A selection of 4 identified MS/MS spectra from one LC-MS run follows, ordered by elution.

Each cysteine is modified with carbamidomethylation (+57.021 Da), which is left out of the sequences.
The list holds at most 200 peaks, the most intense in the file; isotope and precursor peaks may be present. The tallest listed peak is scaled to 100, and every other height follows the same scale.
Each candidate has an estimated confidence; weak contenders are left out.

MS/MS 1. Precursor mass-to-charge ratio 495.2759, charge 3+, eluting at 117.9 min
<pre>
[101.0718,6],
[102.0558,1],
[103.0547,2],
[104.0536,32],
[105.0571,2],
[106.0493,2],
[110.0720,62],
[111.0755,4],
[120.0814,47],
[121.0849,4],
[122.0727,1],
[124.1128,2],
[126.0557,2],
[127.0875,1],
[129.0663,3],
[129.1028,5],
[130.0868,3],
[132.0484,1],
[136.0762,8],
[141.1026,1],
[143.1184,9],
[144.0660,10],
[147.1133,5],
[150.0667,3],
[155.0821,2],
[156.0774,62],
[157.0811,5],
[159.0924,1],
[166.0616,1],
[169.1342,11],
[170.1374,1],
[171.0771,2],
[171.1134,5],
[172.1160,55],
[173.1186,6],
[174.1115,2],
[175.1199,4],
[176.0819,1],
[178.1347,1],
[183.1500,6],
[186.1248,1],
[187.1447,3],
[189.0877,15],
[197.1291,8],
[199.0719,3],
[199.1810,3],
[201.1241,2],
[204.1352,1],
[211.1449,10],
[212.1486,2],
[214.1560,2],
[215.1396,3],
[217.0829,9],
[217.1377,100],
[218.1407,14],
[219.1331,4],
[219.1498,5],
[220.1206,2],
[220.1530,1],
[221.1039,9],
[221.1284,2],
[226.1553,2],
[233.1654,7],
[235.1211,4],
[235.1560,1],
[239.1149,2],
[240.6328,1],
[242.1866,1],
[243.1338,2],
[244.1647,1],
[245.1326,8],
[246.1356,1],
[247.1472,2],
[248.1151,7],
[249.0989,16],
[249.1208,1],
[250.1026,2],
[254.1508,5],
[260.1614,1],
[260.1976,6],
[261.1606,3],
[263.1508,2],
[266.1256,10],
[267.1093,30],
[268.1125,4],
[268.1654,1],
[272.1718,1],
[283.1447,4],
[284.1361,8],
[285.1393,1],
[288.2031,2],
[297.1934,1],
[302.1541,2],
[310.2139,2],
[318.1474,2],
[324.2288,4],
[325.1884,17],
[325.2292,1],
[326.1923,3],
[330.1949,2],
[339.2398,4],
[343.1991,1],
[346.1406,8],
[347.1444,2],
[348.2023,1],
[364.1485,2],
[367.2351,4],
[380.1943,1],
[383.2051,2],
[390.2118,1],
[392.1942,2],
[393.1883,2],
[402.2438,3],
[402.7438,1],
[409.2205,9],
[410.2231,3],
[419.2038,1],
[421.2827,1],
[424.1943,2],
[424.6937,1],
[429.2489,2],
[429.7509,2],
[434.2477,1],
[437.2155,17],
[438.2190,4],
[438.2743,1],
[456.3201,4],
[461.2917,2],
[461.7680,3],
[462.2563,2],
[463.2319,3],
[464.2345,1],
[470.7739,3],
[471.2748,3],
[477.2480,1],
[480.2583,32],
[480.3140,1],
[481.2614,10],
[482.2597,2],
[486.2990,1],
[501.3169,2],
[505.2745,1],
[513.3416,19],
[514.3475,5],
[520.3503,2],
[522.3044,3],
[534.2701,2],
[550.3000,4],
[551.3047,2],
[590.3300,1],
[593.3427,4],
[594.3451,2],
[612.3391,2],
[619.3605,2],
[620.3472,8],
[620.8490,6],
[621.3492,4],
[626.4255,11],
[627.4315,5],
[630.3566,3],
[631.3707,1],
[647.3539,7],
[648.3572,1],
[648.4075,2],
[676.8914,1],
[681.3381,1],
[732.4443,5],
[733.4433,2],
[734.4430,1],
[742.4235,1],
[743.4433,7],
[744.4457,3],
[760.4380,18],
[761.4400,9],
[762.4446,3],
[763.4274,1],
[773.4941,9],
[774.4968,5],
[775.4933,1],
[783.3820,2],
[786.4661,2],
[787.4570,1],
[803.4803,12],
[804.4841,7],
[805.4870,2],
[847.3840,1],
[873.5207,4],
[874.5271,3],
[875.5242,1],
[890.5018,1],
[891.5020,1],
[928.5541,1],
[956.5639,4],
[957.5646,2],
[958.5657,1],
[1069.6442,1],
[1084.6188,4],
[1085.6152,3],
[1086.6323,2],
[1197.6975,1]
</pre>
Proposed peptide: MIGLEHPLIPVQH
Match confidence: 99%
Protein match: Dimethylglycine dehydrogenase, mitochondrial (DMGDH, Q9UI17) | Residues: 258-270 | Neutral mass: 1482.806 Da | Residues whose order the peaks leave open: L4-E5, P7-L8
Fragment assignments:
101.0718,immonium Q
102.0558,immonium E
104.0536,immonium M
105.0571,immonium M isotope
110.0720,immonium H
111.0755,immonium H isotope
143.1184,int(IG-CO)
156.0774,y1
157.0811,y1 isotope
169.1342,int(PV-CO)
170.1374,int(PV-CO) isotope
171.1134,int(IG)
183.1500,int(PL-CO)
197.1291,int(PV)
211.1449,int(PL)
212.1486,int(PL) isotope
215.1396,int(LE-CO)
217.1377,a2
218.1407,a2 isotope
235.1211,int(HP)
240.6328,y4++
243.1338,int(LE)
245.1326,b2
246.1356,b2 isotope
266.1256,y2-H2O
267.1093,y2-NH3
268.1125,y2-NH3 isotope
284.1361,y2
285.1393,y2 isotope
302.1541,b3
310.2139,int(IPV)
324.2288,int(PLI)
325.1884,int(PVQ)
325.2292,int(PLI) isotope
326.1923,int(PVQ) isotope
348.2023,int(HPL)
380.1943,int(LEH)
383.2051,y3
402.2438,y7++
402.7438,y7++ isotope
421.2827,int(PLIP)
437.2155,int(GLEH)
438.2190,int(GLEH) isotope
438.2743,int(IPVQ)
461.2917,int(HPLI)
462.2563,y8-NH3++
463.2319,y4-NH3
464.2345,y4-NH3 isotope
470.7739,y8++
471.2748,y8++ isotope
477.2480,int(LEHP)
480.2583,y4
481.2614,y4 isotope
520.3503,int(PLIPV)
593.3427,y5
594.3451,y5 isotope
620.3472,y11++
620.8490,y11++ isotope
621.3492,y11++ 2nd isotope
648.4075,int(PLIPVQ)
676.8914,y12++
681.3381,b6
803.4803,y7
804.4841,y7 isotope
805.4870,y7 2nd isotope

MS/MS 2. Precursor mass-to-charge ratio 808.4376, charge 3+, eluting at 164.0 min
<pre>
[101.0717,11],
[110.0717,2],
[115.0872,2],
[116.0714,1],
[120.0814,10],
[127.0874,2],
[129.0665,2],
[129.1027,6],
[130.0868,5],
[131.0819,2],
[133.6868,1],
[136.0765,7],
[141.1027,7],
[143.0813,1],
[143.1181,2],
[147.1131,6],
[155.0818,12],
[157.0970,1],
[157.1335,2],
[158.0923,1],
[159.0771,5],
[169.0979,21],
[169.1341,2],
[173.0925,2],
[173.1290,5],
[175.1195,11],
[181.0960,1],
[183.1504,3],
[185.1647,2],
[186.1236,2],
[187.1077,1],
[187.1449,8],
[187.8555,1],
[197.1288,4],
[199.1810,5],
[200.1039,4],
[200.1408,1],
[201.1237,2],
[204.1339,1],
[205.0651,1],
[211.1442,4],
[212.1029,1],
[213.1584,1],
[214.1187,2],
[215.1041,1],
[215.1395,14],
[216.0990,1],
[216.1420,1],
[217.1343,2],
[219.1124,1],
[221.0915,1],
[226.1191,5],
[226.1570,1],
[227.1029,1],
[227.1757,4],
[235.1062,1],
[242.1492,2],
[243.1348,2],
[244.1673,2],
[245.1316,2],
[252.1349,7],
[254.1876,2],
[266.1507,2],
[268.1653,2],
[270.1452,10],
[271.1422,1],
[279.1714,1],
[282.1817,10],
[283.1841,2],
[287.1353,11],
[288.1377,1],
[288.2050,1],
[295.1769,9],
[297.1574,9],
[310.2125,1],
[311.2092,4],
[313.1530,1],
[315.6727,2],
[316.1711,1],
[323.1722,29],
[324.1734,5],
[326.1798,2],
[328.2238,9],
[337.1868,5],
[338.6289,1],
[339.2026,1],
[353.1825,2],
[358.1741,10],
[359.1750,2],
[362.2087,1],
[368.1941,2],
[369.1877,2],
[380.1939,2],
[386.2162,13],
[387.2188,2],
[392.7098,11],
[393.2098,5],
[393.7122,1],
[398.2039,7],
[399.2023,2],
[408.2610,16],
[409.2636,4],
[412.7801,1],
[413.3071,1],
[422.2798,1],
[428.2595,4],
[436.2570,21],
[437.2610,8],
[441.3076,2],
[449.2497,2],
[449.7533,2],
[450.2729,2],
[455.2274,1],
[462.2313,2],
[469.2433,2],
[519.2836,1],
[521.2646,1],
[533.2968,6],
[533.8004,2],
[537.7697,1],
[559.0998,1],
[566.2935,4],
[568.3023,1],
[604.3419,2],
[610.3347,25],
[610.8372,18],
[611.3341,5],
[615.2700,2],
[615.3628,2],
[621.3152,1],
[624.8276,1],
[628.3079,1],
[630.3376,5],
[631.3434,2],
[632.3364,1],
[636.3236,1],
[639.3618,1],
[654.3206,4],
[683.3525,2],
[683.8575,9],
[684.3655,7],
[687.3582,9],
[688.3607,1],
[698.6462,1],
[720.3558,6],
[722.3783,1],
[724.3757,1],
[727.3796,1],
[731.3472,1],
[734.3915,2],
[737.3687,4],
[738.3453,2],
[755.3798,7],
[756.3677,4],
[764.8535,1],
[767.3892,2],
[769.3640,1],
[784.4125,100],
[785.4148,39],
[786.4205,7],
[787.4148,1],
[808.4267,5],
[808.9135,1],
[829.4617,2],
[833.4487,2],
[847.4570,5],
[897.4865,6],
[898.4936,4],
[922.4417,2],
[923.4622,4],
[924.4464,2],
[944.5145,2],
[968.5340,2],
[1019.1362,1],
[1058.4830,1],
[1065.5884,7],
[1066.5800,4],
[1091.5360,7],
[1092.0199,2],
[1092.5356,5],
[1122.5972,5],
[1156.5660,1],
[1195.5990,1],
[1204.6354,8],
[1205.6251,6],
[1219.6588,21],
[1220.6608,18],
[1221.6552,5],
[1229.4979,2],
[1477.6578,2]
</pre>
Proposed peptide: SAQAPAQTPAPALPGPALPGPFPGGR
Match confidence: 99%
Protein match: Eukaryotic translation initiation factor 3 subunit F (EIF3F, O00303) | Residues: 65-90 | Neutral mass: 2422.291 Da | Residues whose order the peaks leave open: S1-A2, A6-Q7, T8-A10, P11-L13, P14-G15, P21-F22, P23-G25
Fragment assignments:
101.0717,immonium Q
120.0814,immonium F
127.0874,int(PG-CO)
131.0819,a2
141.1027,int(AP-CO)
155.0818,int(PG)
158.0923,y1-NH3
159.0771,b2
169.0979,int(AP)
175.1195,y1
183.1504,int(LP-CO)
200.1039,int(AQ)
211.1442,int(LP)
212.1029,int(PGG)
226.1191,int(GPA)
252.1349,int(PGP)
266.1507,int(PAP)
268.1653,int(LPG)
270.1452,int(TPA)
271.1422,int(AQA)
282.1817,int(PAL)
283.1841,int(PAL) isotope
287.1353,b3
288.1377,b3 isotope
297.1574,int(QAP)
315.6727,y6++
316.1711,y6++ isotope
323.1722,int(PGPA)
324.1734,int(PGPA) isotope
337.1868,int(PAPA)
339.2026,int(ALPG)
358.1741,b4
359.1750,int(FPGG)
368.1941,int(AQAP)
369.1877,y4-NH3
386.2162,y4
387.2188,y4 isotope
392.7098,y8++
393.2098,y8++ isotope
393.7122,y8++ 2nd isotope
398.2039,int(PAQT)
399.2023,int(PGPF)
436.2570,int(PALPG)
437.2610,int(PALPG) isotope
449.2497,y9++
449.7533,y9++ isotope
450.2729,int(PAPAL)
455.2274,b5
533.2968,y11++
533.8004,y11++ isotope
566.2935,int(PAQTPA)
610.3347,y13++
610.8372,y13++ isotope
611.3341,y13++ 2nd isotope
630.3376,y6
631.3434,y6 isotope
654.3206,b7
687.3582,y7
688.3607,y7 isotope
738.3453,b8-NH3
767.3892,y8-NH3
784.4125,y8
785.4148,y8 isotope
786.4205,y8 2nd isotope
923.4622,b10
968.5340,y10
1065.5884,y11
1204.6354,b13
1219.6588,y13
1220.6608,y13 isotope
1221.6552,y13 2nd isotope

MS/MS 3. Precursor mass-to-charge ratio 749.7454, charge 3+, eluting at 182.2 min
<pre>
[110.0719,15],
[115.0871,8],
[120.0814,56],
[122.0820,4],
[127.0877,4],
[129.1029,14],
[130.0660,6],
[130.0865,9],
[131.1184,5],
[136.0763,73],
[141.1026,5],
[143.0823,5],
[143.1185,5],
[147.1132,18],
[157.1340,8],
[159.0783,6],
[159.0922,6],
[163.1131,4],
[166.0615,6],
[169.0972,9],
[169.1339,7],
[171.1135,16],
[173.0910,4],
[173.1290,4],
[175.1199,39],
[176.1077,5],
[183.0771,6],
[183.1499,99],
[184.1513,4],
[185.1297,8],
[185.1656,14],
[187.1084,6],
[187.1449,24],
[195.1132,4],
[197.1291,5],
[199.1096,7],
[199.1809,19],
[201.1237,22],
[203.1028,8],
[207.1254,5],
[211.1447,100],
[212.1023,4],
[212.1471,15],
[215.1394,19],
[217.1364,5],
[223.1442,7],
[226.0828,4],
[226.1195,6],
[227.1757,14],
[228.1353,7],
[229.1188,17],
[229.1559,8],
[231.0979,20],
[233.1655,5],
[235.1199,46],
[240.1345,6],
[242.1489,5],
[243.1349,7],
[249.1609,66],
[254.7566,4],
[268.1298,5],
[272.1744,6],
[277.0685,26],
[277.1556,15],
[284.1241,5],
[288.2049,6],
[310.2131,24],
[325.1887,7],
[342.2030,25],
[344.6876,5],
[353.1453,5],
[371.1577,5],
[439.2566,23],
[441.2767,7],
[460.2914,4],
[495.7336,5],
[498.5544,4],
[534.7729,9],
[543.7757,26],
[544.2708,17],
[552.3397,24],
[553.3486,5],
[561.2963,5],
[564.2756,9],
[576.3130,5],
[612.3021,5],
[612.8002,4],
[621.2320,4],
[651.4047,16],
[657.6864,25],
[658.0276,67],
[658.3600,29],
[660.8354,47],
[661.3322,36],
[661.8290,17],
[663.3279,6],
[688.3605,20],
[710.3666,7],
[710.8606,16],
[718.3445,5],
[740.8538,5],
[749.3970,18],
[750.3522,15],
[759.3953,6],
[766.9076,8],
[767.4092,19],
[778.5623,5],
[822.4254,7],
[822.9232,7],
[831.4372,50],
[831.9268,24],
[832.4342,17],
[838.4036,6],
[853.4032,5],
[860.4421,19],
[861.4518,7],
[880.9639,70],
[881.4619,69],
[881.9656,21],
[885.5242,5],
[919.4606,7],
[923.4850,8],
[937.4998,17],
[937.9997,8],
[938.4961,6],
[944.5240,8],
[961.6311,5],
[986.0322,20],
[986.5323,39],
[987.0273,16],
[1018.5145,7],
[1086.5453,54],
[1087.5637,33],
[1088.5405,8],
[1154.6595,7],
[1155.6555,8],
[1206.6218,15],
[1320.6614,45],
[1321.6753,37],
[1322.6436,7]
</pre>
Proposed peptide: YIPLVELVPHPETAPTTVDR
Match confidence: 99%
Protein match: Lambda-crystallin homolog (CRYL1, Q9Y2S2) | Residues: 152-171 | Neutral mass: 2246.214 Da | Residues whose order the peaks leave open: Y1-I2, P11-E12, P15-T17, V18-D19
Fragment assignments:
110.0719,immonium H
136.0763,immonium Y
175.1199,y1
195.1132,y3++
249.1609,a2
277.1556,b2
310.2131,int(PLV)
342.2030,int(LVE)
344.6876,y6++
439.2566,int(PLVE)
534.7729,y10-H2O++
543.7757,y10++
552.3397,int(PLVEL)
612.3021,y11++
612.8002,y11++ isotope
651.4047,int(PLVELV)
657.6864,y18+++
660.8354,y12++
661.3322,y12++ isotope
661.8290,y12++ 2nd isotope
688.3605,y6
710.3666,y13++
759.3953,y7
766.9076,y14++
822.4254,y15-H2O++
822.9232,y15-H2O++ isotope
831.4372,y15++
860.4421,y8
861.4518,y8 isotope
880.9639,y16++
881.4619,y16++ isotope
881.9656,y16++ 2nd isotope
937.4998,y17++
937.9997,y17++ isotope
938.4961,y17++ 2nd isotope
986.0322,y18++
986.5323,y18++ isotope
987.0273,y18++ 2nd isotope
1086.5453,y10
1320.6614,y12
1321.6753,y12 isotope

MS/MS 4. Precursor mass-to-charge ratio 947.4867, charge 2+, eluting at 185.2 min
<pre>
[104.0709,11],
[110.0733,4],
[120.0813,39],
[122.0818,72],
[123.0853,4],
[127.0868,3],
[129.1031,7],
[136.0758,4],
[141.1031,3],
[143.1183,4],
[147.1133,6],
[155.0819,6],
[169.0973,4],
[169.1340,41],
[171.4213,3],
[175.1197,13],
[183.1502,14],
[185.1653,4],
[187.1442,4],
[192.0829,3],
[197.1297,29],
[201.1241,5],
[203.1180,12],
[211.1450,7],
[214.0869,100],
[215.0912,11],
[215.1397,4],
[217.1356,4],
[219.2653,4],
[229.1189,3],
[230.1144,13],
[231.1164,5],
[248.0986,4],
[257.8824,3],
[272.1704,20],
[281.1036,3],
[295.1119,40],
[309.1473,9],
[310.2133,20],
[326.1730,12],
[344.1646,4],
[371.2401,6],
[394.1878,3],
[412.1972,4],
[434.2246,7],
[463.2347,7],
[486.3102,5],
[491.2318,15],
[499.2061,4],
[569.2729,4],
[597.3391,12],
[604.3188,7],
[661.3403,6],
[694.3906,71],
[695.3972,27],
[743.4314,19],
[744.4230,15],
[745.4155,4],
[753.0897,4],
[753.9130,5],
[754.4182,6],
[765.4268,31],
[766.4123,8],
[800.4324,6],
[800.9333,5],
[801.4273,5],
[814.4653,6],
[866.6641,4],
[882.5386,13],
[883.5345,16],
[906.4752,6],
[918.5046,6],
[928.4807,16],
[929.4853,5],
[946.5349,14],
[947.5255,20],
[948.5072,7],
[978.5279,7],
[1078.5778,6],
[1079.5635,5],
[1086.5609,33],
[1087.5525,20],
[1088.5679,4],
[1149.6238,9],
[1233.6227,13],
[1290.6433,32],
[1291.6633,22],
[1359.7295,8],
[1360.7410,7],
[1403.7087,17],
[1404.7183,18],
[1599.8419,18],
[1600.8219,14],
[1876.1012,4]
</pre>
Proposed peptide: FM[Oxidation]PVLGFGTYAPPEVPR
Match confidence: 99%
Neutral mass: 1892.959 Da | Residues whose order the peaks leave open: F1-M2, P3-V4, G8-T9, P13-E14
Fragment assignments:
120.0813,immonium F
136.0758,immonium Y
175.1197,y1
272.1704,y2
295.1119,b2
310.2133,int(PVL)
326.1730,int(PEV)
344.1646,int(M[Oxidation]PV)
371.2401,y3
463.2347,a4
491.2318,b4
597.3391,y5
604.3188,b5
661.3403,b6
694.3906,y6
695.3972,y6 isotope
765.4268,y7
800.4324,y15++
800.9333,y15++ isotope
801.4273,b8-CH4SO
928.4807,y8
929.4853,y8 isotope
1086.5609,y10
1233.6227,y11
1290.6433,y12
1599.8419,y15

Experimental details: The sample material stems from Homo sapiens. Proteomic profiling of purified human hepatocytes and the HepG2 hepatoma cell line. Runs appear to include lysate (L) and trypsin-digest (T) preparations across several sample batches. Recorded for this sample: method: Q Exactive, LC-MS/MS. Fragmentation | HCD.